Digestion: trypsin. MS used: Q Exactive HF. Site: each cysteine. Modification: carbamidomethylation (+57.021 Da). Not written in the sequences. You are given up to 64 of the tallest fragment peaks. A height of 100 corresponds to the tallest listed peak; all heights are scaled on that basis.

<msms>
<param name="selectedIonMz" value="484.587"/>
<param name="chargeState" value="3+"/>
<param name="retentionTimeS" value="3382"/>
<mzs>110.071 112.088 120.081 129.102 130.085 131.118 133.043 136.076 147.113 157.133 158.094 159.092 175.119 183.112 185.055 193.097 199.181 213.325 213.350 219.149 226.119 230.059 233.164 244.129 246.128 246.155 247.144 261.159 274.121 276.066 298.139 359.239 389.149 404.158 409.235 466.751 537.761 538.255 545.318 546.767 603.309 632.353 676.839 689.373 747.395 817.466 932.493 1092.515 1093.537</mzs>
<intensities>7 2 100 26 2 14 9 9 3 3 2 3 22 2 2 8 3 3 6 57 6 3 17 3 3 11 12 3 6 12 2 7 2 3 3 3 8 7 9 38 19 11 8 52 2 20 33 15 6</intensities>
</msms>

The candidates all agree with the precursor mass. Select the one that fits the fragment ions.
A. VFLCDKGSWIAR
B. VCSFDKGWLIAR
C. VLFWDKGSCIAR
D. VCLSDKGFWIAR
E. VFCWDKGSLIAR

The peptide is VFLCDKGSWIAR (A).

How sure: confident
Annotation:
120.08,immonium F
219.15,a2
689.37,y6
546.77,y9++
932.49,y8
175.12,y1
817.47,y7
603.31,y10++
233.16,int FL-CO
1092.52,y9
247.14,b2
276.07,int CD
246.16,y2
632.35,y5
545.32,y4
133.04,immonium C(cam)
676.84,y11++
537.76,y9-H2O++
359.24,y3
538.26,b9-H2O++
274.12,int LC
409.24,y7++
159.09,immonium W
244.13,int DK
261.16,int FL
404.16,int CDK
466.75,y8++
246.13,int LC-CO
158.09,y1-NH3
389.15,int LCD
112.09,immonium R-NH3